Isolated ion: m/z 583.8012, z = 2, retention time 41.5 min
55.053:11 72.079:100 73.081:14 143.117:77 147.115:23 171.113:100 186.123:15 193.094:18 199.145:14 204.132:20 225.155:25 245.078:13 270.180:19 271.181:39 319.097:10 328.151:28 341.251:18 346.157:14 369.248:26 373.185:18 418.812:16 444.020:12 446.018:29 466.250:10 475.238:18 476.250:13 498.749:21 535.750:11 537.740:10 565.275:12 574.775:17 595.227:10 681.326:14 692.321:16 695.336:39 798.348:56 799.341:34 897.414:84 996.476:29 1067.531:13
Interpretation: VAVVCGYGDVGK (almost certain, 99%)
Modified residues: none
Elemental formula: C51H83N13O16S
Monoisotopic mass: 1165.5801 Da
Mass error: +6.6 ppm
Backbone bonds with an ion: 7 of 11
Measured neutral mass: 1165.588 Da
Fragment ions: 147.115 -> y_1 | 204.132 -> y_2 | 695.336 -> y_7 | 798.348 -> y_8 | 897.414 -> y_9 | 996.476 -> y_10 | 498.749 -> y_10^2 | 1067.531 -> y_11 | 171.113 -> b_2 | 270.180 -> b_3 | 369.248 -> b_4 | 186.123 -> y_2-H2O | 143.117 -> a_2 | 199.145 -> VV internal | 72.079 -> imm V | 73.081 -> imm V 13C

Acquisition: The sample derives from Morus alba. The sample: material: suspension culture cells; extract: total protein, phenol extraction, tryptic digest; time: 24 h. Proteolytic enzyme: trypsin. MS instrument: 6550 iFunnel Q-TOF LC/MS | fragmentation: CID.